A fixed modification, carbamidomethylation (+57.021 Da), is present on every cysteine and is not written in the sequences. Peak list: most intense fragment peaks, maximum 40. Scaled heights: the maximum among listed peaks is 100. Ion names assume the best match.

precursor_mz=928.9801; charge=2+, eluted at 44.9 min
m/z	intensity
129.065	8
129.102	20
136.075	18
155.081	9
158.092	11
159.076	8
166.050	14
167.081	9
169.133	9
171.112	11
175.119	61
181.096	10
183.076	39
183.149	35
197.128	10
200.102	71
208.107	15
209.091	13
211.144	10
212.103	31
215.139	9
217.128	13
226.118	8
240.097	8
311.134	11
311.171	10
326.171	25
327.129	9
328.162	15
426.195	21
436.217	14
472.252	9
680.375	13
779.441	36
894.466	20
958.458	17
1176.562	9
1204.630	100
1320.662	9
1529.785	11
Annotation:
129.065: internal AG
136.075: immonium Y
158.092: y(1)-NH3+
171.112: internal GL
175.119: y(1)+
183.076: b(2)-NH3+
183.149: internal PI-CO
200.102: b(2)+
211.144: internal PI
212.103: internal PN
226.118: internal QP
311.134: b(3)-NH3+
311.171: internal PNV
326.171: internal PID
327.129: internal DPN
328.162: b(3)+
426.195: internal DPNV
680.375: y(6)+
779.441: y(7)+
894.466: y(8)+
1204.630: y(11)+
1529.785: y(14)+
Suggested sequence: AQQPIDPNVDVTYAGLR
Estimated probability: 0.90
Calculated monoisotopic mass: 1855.9428 Da
Error: +1.5 ppm
Measured neutral mass: 1855.946 Da
Order not fixed by the main ion series: A1-Q2, P4-D6, P7-V9, T12-L16

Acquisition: Protease for the digest: trypsin. Fragmented using HCD.